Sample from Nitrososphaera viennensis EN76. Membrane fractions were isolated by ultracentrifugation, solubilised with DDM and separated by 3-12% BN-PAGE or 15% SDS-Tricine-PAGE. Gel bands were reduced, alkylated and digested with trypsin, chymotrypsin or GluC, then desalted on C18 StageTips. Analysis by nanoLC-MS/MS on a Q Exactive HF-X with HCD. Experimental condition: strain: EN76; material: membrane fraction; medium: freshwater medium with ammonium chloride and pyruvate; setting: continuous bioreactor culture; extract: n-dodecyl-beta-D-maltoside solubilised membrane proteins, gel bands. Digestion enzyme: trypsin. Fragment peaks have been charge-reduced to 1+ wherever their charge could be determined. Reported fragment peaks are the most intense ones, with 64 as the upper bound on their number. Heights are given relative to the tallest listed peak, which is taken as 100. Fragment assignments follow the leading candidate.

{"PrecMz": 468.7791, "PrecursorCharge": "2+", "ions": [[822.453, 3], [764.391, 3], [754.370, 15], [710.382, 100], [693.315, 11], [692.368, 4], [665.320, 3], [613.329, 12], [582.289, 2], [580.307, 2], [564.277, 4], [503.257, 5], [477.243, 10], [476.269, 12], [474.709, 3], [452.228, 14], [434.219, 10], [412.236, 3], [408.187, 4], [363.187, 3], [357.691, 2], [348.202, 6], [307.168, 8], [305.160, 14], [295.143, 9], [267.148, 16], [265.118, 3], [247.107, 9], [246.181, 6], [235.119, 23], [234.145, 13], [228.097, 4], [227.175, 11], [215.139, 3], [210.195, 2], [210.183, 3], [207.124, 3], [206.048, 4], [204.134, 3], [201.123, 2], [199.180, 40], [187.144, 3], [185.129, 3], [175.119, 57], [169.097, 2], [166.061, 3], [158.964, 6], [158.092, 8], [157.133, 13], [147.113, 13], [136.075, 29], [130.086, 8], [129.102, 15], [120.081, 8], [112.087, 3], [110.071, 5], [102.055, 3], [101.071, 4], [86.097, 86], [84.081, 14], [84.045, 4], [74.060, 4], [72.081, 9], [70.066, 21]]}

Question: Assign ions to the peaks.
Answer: 70.066 = immonium P, 84.045 = immonium E-H2O, 84.081 = immonium K-NH3, 86.097 = immonium L/I, 102.055 = immonium E, 110.071 = immonium H, 129.102 = y1-H2O, 130.086 = y1-NH3, 147.113 = y1, 199.180 = a2, 207.124 = internal PH-CO, 227.175 = b2, 234.145 = y2, 235.119 = internal PH, 307.168 = y5(2+), 348.202 = internal LPH, 363.187 = y3, 412.236 = y7(2+), 476.269 = y4, 477.243 = internal PHIE, 564.277 = internal PHIES, 613.329 = y5, 692.368 = y6-H2O, 710.382 = y6

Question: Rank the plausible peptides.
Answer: ILPHIESK, 0.99

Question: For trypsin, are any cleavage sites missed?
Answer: Count: 0.

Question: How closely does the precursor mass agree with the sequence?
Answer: Theory gives m/z 468.7793; the error is then -0.4 ppm.